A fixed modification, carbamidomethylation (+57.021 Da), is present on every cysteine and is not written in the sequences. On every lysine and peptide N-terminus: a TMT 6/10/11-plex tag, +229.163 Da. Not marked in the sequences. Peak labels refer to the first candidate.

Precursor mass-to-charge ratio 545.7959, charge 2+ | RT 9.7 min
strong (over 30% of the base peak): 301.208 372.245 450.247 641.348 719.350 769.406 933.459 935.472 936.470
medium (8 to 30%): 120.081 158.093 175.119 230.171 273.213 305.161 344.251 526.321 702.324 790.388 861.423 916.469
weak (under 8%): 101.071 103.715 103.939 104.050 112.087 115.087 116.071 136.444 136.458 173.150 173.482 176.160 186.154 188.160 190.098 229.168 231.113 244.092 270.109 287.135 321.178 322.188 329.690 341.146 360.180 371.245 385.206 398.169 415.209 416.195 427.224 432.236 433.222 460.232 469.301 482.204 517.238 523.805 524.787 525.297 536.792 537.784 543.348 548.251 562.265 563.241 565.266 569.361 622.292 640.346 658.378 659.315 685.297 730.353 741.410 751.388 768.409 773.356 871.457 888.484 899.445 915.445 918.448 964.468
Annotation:
- 101.071: Imm-Q
- 112.087: Imm-R-NH3
- 120.081: Imm-F
- 158.093: y1-NH3
- 175.119: y1
- 230.171: tag ion
- 244.092: int(DQ)
- 270.109: int(PGD)
- 273.213: a1
- 301.208: b1
- 305.161: y2-NH3
- 322.188: y2
- 341.146: int(APGD)
- 344.251: a2
- 360.180: y6^2+
- 372.245: b2
- 398.169: int(PGDQ)
- 432.236: y3-H2O
- 433.222: y3-NH3
- 450.247: y3
- 469.301: b3
- 526.321: b4
- 536.792: precursor-H2O^2+
- 548.251: y4-NH3
- 622.292: y5
- 641.348: b5
- 702.324: y6-NH3
- 719.350: y6
- 741.410: a6
- 751.388: b6-H2O
- 769.406: b6
- 773.356: y7-NH3
- 790.388: y7
- 888.484: a7
- 899.445: b7-NH3
- 916.469: b7
Top hit: AAPGDQFR, 99%
Mods: only the fixed ones | Elemental formula: C45[13C]4H76N13[15N]O14 | Mass error: +0.2 ppm | Explained intensity: 66% | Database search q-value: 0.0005 | Source protein: VWFA domain-containing protein (CHLRE_08g364300v5, A0A2K3DGS4) | Location: 175-182 | Taxon: Chlamydomonas reinhardtii | Observed mass: 1089.577 Da

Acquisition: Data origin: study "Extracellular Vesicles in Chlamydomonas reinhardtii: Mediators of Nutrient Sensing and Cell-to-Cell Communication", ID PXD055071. In terms of species, the sample is from Chlamydomonas reinhardtii. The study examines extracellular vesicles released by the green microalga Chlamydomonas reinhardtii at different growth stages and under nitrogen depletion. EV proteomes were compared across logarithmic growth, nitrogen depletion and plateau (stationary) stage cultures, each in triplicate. Experimental condition: material: extracellular vesicles from culture medium. The proteins were cleaved with trypsin. Fragmentation by HCD; spectra measured on Orbitrap Fusion.